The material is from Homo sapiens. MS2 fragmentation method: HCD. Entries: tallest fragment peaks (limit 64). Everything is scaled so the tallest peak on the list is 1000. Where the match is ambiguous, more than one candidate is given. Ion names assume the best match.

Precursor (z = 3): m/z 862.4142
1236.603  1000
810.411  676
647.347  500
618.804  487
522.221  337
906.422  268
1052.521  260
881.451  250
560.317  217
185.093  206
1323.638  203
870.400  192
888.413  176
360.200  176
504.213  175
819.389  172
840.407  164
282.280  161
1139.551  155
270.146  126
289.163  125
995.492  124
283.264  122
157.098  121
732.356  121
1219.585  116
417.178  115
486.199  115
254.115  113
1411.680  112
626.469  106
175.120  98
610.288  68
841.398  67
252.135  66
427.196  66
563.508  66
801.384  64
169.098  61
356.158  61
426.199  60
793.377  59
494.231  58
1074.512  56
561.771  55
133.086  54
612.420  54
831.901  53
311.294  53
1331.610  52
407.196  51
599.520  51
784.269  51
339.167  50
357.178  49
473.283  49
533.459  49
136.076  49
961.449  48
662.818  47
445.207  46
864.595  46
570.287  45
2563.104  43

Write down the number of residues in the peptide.
The peptide has 26 residues.

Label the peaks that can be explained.
175.12 → y1
289.16 → y2
360.20 → y3
473.28 → y4
560.32 → y5
647.35 → y6
810.41 → y7
881.45 → y8
995.49 → y9
1052.52 → y10
1139.55 → y11
1236.60 → y12
618.80 → y12^2
1323.64 → y13
840.41 → y17^2
185.09 → b2
522.22 → b5
732.36 → b7
819.39 → b8
906.42 → b9
1074.51 → b11
793.38 → y7-NH3
561.77 → y11-NH3^2
1219.59 → y12-NH3
610.29 → y12-NH3^2
831.90 → y17-NH3^2
254.12 → b3-H2O
417.18 → b4-H2O
504.21 → b5-H2O
801.38 → b8-H2O
888.41 → b9-H2O
1331.61 → b14-H2O
157.10 → a2
169.10 → internal PA
252.14 → internal PAT-H2O
270.15 → internal PAT
356.16 → internal PSGN
357.18 → internal SPAT
427.20 → internal PSGNA
136.08 → imm Y

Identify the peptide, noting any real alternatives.
1) PSSYSPLSSPATSSPSGNAYSSLANR	0.99

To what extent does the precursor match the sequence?
With a calculated m/z of 862.4087, the error comes to +6.4 ppm.